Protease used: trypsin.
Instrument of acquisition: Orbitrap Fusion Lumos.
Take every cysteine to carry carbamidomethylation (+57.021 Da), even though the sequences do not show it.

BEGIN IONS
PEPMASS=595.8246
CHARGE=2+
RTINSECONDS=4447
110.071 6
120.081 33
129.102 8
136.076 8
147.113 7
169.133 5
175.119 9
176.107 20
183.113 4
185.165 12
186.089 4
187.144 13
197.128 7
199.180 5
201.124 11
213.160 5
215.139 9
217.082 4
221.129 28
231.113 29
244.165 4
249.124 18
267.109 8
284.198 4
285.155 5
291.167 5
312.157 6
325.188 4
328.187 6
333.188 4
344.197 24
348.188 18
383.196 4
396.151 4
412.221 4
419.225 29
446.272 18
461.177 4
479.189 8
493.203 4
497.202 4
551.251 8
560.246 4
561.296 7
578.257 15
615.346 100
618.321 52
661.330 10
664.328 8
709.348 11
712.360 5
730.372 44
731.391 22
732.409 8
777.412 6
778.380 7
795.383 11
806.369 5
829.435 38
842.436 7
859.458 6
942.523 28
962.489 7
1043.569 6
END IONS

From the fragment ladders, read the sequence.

The precursor is at m/z 595.8246, its charge is 2+, and its neutral mass is 1189.635 Da.

Reading the y ions from the C-terminus, with water plus a proton (19.018) as the start:
y1 147.113: +128.095 = K
y3 291.167: +144.054 = possibly G + S (order not shown)
y4 348.188: +57.021 = G
y5 419.225: +71.037 = A
y7 615.346: +196.121 = possibly P + V (order not shown)
y8 730.372: +115.026 = D
y9 829.435: +99.063 = V
y10 942.523: +113.088 = L/I
y11 1043.569: +101.046 = T
Subtracting the last y ion from MH+: 147.07 = F

These singly charged ions give only part of the sequence: FTLVD[196.121]AG[144.054]K. L is written for L/I.

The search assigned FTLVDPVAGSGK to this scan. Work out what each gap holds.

Gap 196.121 -> PV (196.121)
Gap 144.054 -> SG (144.053)
Peptide mass: 1189.634 Da (calculated).

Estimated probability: 0.99
Fragment ions: 120.081 is immonium F, 129.102 is y1-H2O, 147.113 is y1, 169.133 is internal-PV-CO, 185.165 is internal-LV-CO, 187.144 is internal-TL-CO, 197.128 is internal-PV, 213.160 is internal-LV, 215.139 is internal-TL, 221.129 is a2, 231.113 is b2-H2O, 249.124 is b2, 291.167 is y3, 312.157 is internal-VDP, 325.188 is internal-PVAG, 328.187 is internal-LVD, 344.197 is b3-H2O, 348.188 is y4, 412.221 is internal-PVAGS, 419.225 is y5, 615.346 is y7, 712.360 is y8-H2O, 730.372 is y8, 829.435 is y9, 942.523 is y10, 1043.569 is y11